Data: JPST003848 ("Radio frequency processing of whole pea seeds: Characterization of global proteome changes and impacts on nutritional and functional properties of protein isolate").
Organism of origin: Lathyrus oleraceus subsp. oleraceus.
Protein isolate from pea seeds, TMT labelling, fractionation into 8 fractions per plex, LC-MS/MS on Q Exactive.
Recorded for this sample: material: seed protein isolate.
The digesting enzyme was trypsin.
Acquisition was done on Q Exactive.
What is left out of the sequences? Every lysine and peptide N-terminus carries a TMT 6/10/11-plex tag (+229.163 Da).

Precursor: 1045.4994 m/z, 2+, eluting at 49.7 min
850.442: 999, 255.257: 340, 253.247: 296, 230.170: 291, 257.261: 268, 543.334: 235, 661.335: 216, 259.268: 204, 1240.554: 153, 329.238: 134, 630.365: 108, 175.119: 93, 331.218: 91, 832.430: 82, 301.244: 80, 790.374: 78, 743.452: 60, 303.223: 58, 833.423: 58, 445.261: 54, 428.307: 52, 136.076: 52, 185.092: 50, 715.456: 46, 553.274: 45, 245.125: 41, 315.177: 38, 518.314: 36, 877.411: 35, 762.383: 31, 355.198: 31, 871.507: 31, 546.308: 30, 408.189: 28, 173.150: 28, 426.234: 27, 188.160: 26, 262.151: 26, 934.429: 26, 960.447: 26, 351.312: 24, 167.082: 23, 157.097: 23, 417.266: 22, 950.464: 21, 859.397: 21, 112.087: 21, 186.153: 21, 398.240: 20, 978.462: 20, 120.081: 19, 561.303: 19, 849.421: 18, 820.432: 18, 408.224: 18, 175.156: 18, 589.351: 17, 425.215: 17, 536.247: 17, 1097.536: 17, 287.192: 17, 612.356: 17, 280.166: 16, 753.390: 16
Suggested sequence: TNTDESTFDPSIGAYSR
Match probability: 99%
Modified residues: only the fixed ones
Chemical formula: C86[13C]4H137N22[15N]O34
Error: +1.9 ppm
Backbone bonds with an ion: 13 of 16
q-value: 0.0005
Protein match: Cupin type-1 domain-containing protein (KIW84_024656, A0A9D5BCZ9)
Taxon: Pisum sativum
Termini: one end was not made by the enzyme
Interpreted peaks: 850.442 [y8]; 230.170 [tag ion]; 661.335 [b4]; 1240.554 [b9]; 175.119 [y1]; 331.218 [b1]; 832.430 [y8-H2O]; 790.374 [b5]; 303.223 [a1]; 833.423 [y8-NH3]; 445.261 [b2]; 136.076 [Imm-Y]; 185.092 [int PS]; 553.274 [y5]; 245.125 [y2-NH3]; 518.314 [a3]; 877.411 [b6]; 762.383 [a5]; 355.198 [int PSIG]; 546.308 [b3]; 408.189 [y3-NH3]; 426.234 [int PSIGA]; 262.151 [y2]; 960.447 [b7-H2O]; 167.082 [int PS-H2O]; 157.097 [int PS-CO]; 417.266 [a2]; 950.464 [a7]; 859.397 [b6-H2O]; 112.087 [Imm-R-NH3]; 978.462 [b7]; 120.081 [Imm-F]; 849.421 [a6]; 425.215 [y3]; 536.247 [y5-NH3]; 753.390 [y7]